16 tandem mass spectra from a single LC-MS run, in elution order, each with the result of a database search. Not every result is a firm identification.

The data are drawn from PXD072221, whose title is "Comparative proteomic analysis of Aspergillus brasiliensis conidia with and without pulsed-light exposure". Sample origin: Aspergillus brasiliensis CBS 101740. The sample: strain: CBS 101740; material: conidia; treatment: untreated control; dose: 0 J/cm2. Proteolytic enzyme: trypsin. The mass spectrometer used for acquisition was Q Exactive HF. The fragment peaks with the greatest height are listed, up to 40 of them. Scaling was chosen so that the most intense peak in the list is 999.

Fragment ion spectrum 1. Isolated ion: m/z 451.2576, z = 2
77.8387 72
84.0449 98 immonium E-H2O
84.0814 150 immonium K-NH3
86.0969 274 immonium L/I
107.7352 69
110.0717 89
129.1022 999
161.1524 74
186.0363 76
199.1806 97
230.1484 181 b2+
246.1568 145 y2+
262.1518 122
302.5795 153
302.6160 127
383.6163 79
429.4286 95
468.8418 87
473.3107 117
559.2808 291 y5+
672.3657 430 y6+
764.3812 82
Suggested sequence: TKISPEAR
Estimated confidence: 0.90
Chemical formula: C38H68N12O13 | Precursor mass error: -2.5 ppm | Observed mass: 900.501 Da

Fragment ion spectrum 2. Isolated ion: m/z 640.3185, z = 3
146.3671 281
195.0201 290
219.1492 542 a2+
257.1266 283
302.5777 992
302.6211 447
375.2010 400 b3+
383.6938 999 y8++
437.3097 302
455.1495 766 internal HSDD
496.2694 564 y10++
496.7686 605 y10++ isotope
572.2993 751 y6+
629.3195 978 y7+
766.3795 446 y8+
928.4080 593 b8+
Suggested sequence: VFQVHSDDPKHGPPGSSK
Estimated confidence: 0.90
Chemical formula: C84H127N25O27 | Precursor mass error: +0.2 ppm | Observed mass: 1917.934 Da

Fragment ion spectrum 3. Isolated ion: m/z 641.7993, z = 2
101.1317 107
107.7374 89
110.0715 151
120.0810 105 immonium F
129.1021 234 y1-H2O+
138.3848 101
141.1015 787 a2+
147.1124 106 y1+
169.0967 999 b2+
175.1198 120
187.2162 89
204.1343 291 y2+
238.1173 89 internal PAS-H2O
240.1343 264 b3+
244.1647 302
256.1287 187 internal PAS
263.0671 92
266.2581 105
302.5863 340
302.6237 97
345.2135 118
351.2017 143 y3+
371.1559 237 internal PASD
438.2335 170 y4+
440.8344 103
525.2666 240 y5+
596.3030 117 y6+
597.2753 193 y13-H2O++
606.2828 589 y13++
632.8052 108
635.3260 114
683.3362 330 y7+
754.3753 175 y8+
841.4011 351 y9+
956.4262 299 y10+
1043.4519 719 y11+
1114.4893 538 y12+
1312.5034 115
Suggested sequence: APASDSASASSFGK
Estimated confidence: 0.99
Chemical formula: C53H83N15O22 | Precursor mass error: +0.3 ppm | Observed mass: 1281.584 Da

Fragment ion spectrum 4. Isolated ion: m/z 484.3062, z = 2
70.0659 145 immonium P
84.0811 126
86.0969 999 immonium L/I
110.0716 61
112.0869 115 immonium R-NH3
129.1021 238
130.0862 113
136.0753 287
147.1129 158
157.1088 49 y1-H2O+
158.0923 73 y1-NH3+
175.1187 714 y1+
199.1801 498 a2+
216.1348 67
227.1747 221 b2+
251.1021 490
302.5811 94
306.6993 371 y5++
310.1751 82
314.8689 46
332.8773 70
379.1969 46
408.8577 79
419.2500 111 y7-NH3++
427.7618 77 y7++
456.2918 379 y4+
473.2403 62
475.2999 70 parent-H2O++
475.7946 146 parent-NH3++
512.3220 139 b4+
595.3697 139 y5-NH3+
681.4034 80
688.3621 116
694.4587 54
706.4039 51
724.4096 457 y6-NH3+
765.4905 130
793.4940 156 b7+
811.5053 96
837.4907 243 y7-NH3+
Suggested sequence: ILERPLAR
Estimated confidence: 0.99
Chemical formula: C43H78N14O11 | Precursor mass error: +0.4 ppm | Observed mass: 966.598 Da

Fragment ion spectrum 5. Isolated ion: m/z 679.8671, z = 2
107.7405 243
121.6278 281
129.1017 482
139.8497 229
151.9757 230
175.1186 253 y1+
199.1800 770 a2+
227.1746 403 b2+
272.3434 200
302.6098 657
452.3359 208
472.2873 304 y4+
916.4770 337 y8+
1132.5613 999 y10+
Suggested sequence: ILSETTQNPSIR
Estimated confidence: 0.90
Chemical formula: C57H99N17O21 | Precursor mass error: -0.4 ppm | Observed mass: 1357.720 Da

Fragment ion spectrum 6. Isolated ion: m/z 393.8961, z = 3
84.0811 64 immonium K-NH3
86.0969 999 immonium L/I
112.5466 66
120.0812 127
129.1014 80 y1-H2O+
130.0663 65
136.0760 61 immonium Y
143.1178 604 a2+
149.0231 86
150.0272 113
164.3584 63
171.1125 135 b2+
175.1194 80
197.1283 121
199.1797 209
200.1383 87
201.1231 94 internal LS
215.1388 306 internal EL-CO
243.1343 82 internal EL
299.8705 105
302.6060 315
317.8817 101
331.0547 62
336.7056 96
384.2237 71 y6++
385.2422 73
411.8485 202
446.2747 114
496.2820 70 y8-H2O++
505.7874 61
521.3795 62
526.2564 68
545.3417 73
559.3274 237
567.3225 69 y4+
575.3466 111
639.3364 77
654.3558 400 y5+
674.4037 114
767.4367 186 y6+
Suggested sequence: AVELLSTYRK
Estimated confidence: 0.90
Chemical formula: C53H90N14O16 | Precursor mass error: +0.5 ppm | Observed mass: 1178.666 Da

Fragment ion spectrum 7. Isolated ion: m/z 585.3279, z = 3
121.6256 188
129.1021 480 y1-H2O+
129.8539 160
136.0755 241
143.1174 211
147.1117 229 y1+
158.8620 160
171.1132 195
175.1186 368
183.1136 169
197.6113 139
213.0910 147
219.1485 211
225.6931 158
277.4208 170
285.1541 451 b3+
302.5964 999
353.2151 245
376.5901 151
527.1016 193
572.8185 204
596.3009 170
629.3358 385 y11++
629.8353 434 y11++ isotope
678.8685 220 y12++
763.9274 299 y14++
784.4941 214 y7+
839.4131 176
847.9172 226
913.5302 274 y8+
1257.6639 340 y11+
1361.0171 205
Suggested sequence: INGIVSEQEGPIKELK
Estimated confidence: 0.90
Chemical formula: C77H132N20O26 | Precursor mass error: -0.2 ppm | Observed mass: 1752.962 Da

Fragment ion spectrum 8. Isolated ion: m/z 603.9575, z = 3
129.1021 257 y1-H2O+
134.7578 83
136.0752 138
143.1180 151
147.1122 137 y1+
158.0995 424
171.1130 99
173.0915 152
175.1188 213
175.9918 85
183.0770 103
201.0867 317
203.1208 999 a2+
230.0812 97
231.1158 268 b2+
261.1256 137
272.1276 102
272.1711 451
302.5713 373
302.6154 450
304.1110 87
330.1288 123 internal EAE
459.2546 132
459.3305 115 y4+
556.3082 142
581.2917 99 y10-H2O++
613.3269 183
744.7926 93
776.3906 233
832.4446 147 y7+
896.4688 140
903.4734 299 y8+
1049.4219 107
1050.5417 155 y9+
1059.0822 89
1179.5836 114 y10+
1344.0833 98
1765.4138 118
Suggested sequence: MVAEAEEFAEEDKAIK
Estimated confidence: 0.90
Chemical formula: C78H124N18O29S | Precursor mass error: +0.2 ppm | Observed mass: 1808.851 Da
Probable second peptide in the scan: GILM[Oxidation]YGPPGTGK [z=2] - b2+ 171.1130, y5+ 459.2546, y6+ 556.3082, y7+ 613.3269, y8+ 776.3906

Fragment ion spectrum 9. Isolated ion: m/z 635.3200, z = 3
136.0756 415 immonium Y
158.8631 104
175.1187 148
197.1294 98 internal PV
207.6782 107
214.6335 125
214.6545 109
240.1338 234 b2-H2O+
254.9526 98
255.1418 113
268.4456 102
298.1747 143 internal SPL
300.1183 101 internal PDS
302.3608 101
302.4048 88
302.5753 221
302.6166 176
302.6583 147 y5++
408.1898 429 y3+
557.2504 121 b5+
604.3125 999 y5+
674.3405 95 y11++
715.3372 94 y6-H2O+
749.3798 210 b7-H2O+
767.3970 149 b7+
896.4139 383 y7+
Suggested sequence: EKPDSPLLQYEPVTC[Carbamidomethyl]K
Estimated confidence: 0.90
Chemical formula: C84H134N20O28S | Precursor mass error: -0.8 ppm | Observed mass: 1902.938 Da

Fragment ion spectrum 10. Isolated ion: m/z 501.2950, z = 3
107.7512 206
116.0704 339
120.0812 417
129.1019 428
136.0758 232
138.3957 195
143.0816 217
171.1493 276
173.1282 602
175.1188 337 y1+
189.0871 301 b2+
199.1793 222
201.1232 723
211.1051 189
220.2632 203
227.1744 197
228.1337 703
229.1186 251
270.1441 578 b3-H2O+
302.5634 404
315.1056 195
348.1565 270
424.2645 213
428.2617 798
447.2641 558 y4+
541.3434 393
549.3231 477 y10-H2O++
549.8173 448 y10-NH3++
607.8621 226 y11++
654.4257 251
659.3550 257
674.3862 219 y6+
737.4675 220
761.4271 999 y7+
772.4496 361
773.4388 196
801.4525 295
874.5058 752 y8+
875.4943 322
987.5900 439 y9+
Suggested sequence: STVVQLLSNIGSKR
Estimated confidence: 0.99
Chemical formula: C64H116N20O21 | Precursor mass error: +0.5 ppm | Observed mass: 1500.863 Da
Probable second peptide in the scan: SIM[Oxidation]LLPVGR [z=2] - b2+ 201.1232, b3+ 348.1565, y4+ 428.2617, y5+ 541.3434, y6+ 654.4257

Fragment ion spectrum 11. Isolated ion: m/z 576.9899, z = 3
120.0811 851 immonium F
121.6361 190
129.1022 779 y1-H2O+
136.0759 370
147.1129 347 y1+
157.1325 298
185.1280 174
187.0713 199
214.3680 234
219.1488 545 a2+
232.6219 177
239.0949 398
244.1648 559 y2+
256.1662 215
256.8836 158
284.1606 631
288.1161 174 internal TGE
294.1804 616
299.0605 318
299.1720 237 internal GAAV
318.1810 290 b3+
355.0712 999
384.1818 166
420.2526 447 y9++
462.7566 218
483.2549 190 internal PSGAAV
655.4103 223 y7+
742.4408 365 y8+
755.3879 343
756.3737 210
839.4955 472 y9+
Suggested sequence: FVAITTGEAPSGAAVLPK
Estimated confidence: 0.90
Chemical formula: C79H129N19O24 | Precursor mass error: +1.2 ppm | Observed mass: 1727.948 Da

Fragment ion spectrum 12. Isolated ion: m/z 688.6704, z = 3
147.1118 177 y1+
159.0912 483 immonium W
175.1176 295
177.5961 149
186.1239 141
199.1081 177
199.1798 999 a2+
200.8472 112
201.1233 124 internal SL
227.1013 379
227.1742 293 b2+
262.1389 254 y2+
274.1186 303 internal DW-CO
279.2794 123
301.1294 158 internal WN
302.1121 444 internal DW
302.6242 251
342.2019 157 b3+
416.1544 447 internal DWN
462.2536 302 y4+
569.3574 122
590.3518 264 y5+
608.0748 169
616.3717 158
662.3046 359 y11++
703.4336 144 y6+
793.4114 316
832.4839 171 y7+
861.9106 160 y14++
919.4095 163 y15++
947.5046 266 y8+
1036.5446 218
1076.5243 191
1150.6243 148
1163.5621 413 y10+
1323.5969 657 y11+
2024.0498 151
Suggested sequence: ILDWNVC[Carbamidomethyl]SEDELKSLDK
Estimated confidence: 0.99
Chemical formula: C89H142N22O32S | Precursor mass error: +0.6 ppm | Observed mass: 2062.989 Da

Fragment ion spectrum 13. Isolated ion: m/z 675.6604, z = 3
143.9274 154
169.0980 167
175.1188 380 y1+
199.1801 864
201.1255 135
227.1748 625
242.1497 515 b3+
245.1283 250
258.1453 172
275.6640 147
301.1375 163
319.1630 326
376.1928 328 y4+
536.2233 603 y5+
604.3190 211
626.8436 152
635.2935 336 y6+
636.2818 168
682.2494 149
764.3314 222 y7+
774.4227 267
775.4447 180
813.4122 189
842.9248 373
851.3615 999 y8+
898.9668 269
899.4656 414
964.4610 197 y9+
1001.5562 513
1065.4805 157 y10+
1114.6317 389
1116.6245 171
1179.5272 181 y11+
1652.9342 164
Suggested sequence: AGLIYEAQNTLSEVC[Carbamidomethyl]GSGR
Estimated confidence: 0.99
Chemical formula: C84H137N25O31S | Precursor mass error: -1.9 ppm | Observed mass: 2023.959 Da
Probable second peptide in the scan: LLLSSEEHLQVVAAMAGVR [z=3] - b2+ 227.1748, y6+ 604.3190, y8+ 774.4227, y10+ 1001.5562, y11+ 1114.6317

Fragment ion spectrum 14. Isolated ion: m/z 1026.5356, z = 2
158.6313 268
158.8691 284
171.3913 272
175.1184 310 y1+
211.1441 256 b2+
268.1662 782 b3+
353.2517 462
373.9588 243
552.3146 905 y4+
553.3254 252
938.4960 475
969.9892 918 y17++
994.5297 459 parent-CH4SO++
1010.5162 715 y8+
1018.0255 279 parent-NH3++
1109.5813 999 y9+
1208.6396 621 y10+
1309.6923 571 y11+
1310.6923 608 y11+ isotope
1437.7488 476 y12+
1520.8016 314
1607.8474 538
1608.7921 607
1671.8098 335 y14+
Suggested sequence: LPGLSM[Oxidation]QTVVTELDLTYR
Estimated confidence: 0.99
Chemical formula: C90H150N22O30S | Precursor mass error: -2.1 ppm | Observed mass: 2051.057 Da

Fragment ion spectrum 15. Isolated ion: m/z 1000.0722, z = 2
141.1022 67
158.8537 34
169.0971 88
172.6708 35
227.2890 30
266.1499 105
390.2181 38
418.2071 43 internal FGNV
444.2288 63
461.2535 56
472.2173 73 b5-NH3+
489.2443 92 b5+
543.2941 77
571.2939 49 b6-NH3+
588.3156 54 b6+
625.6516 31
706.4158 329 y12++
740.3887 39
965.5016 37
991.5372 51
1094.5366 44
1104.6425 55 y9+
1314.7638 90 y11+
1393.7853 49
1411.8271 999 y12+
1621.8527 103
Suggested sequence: VAFGNVPPLLEIQVSFLR
Estimated confidence: 0.60
Observed mass: 1998.130 Da

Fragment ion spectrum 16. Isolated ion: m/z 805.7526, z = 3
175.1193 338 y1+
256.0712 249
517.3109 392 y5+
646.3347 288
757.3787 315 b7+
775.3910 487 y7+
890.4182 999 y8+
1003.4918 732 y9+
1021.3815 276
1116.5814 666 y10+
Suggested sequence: TAEWLGVDLQSVLLDEEAIASR
Estimated confidence: 0.90
Chemical formula: C106H171N27O37 | Precursor mass error: +1.3 ppm | Observed mass: 2414.236 Da